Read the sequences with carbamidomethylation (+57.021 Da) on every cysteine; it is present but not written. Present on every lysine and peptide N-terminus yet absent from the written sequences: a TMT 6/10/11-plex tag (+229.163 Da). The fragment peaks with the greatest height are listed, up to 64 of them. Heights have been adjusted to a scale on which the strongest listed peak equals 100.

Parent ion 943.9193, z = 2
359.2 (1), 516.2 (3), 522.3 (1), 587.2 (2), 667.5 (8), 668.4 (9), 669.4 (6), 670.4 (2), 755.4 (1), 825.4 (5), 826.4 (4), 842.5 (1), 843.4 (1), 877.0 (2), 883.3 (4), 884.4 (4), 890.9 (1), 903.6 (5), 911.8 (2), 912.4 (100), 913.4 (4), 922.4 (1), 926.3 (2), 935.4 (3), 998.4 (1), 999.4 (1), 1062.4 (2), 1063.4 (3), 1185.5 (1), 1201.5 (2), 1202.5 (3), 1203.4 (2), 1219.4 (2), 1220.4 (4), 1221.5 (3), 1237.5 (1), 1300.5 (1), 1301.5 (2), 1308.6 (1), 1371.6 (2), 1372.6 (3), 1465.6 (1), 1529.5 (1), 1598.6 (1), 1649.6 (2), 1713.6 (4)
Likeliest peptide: EYTSDDM(ox)NVAPEDR
Confidence in the match: 0.90
Alternatives: none
Modified residues: oxidation on M7; Elemental formula: C74[13C]4H120N19[15N]O32S; Precursor mass error: +2.0 ppm; Cleavages seen: 4 of 13; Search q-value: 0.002; Measured neutral mass: 1885.824 Da
Explained peaks: 516.2: y4 | 587.2: y5 | 668.4: y6-H2O | 825.4: b5 | 912.4: a6 | 1201.5: b8 | 1300.5: b9 | 1371.6: b10

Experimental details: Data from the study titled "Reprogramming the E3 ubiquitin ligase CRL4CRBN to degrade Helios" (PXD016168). Sampled organism(s): Homo sapiens. Sample conditions: run type: fraction series; strain: Jurkat; material: cells; health: T-cell acute lymphoblastic leukemia cell line; time: 4 hours; tmt channels: vehicle (DMSO) x3, ALV1 1 µM, ALV2 1 µM; fraction: 1. Enzyme: trypsin. For these measurements the instrument was Orbitrap Fusion Lumos and fragmentation was done by CID. Low-resolution MS/MS; allow 0.5 m/z on fragment masses.